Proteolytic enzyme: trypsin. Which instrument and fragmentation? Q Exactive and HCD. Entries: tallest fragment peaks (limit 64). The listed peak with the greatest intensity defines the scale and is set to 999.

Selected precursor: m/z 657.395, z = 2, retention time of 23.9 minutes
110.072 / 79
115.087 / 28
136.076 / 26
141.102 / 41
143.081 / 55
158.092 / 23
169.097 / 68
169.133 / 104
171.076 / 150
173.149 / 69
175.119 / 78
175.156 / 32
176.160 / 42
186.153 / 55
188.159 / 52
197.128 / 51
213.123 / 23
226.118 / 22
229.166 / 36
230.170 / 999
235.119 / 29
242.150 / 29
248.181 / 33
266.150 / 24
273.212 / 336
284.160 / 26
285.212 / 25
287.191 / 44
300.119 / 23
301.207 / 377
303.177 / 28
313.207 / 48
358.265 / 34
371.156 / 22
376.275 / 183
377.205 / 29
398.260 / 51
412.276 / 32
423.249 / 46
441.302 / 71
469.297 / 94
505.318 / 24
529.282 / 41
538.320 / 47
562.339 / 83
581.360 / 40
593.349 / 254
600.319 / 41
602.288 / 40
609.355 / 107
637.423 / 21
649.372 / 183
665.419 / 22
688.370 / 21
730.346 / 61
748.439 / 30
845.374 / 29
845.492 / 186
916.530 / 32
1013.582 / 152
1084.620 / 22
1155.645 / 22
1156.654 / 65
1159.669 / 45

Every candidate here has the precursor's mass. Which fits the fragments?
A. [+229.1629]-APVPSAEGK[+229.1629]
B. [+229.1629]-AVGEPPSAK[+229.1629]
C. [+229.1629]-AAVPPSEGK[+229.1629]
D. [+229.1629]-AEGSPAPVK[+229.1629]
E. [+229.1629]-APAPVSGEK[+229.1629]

E; [+229.1629]-APAPVSGEK[+229.1629].

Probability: 99%
Matched peaks: 230.170 (tag ion), 266.150 (int. PAP), 273.212 (a1+), 284.160 (int. PVS), 301.207 (b1+), 358.265 (y1-H2O+), 376.275 (y1+), 398.260 (b2+), 423.249 (y6++), 441.302 (a3+), 469.297 (b3+), 505.318 (y2+), 562.339 (y3+), 637.423 (a5+), 649.372 (y4+), 665.419 (b5+), 748.439 (y5+), 845.492 (y6+), 916.530 (y7+), 1013.582 (y8+)